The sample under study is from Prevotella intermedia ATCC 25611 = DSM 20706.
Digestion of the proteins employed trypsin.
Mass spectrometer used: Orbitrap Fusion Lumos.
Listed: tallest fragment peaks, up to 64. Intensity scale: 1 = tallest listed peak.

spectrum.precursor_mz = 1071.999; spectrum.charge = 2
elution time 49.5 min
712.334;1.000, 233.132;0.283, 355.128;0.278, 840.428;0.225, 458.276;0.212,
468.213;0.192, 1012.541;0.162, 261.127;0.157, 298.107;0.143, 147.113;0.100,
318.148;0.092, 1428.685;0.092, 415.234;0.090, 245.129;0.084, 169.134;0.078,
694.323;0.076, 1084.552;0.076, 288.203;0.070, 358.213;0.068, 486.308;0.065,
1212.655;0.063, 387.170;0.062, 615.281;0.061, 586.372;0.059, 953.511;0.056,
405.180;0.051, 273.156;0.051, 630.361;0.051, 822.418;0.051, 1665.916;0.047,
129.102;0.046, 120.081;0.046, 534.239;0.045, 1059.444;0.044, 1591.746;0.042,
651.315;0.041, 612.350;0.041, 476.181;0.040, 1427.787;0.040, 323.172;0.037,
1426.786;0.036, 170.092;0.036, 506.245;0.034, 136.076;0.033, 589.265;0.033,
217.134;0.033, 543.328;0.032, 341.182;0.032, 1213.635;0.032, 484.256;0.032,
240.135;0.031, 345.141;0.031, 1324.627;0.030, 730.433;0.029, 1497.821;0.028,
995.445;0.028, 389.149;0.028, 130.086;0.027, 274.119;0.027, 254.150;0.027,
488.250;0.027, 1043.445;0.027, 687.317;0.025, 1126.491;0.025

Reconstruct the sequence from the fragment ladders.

The precursor ion (m/z 1071.999, charge 2+) has a neutral mass of 2141.983 Da.

From a start of water plus a proton (19.018), the y ions read from the C-terminal end:
y1 147.113: +128.095 = K
y2 298.107: +150.994 = C(+47.98)
y3 355.128: +57.021 = G
y4 468.213: +113.085 = L/I
y5 615.281: +147.068 = F
y6 712.334: +97.053 = P
y7 840.428: +128.094 = K
y8 953.511: +113.083 = L/I
y9 1084.552: +131.041 = M
y? 1428.685: +344.133 = a gap, left open
y? 1591.746: +163.061 = Y
From the last y ion to the intact peptide (MH+): 551.24 = a gap, left open

Take a proton (1.007) as the start and read the b series from the N-terminus:
b2 261.127: +260.120 = perhaps L/I + M(+15.99), or P + Y (order unknown)
b3 318.148: +57.021 = G
b4 405.180: +87.032 = S
b? 1059.444: +654.264 = a gap, left open

Joining the ladders at b 405.180 and y 1591.746: 147.07 = F

From these steps alone: [260.120]GSFY[344.133]MLKPFLGC[Trioxidation]K. L is written for L/I.

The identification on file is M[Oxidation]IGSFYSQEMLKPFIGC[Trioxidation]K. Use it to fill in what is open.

Gap 260.120 -> M[Oxidation]I (260.119)
Gap 344.133 -> SQE (344.133)
Peptide mass: 2141.984 Da (calculated).

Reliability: very likely
Explained peaks:
712.334 y6+
233.132 a2+
355.128 y3+
840.428 y7+
468.213 y4+
261.127 b2+
298.107 y2+
147.113 y1+
318.148 b3+
1428.685 y12+
415.234 PFIG internal
245.129 PF internal
1084.552 y9+
358.213 PFI internal
486.308 LKPF internal
387.170 b4-H2O+
615.281 y5+
953.511 y8+
405.180 b4+
129.102 y1-H2O+
120.081 imm F
534.239 b5-H2O+
1059.444 b9+
1591.746 y13+
651.315 b6-CH4SO+
476.181 SQEM internal
136.076 imm Y
217.134 PF-CO internal
341.182 b4-CH4SO+
345.141 SQE internal
1324.627 y11-NH3+
995.445 b9-CH4SO+
389.149 QEM internal
130.086 y1-NH3+
254.150 b3-CH4SO+
488.250 b5-CH4SO+
1126.491 b10-CH4SO+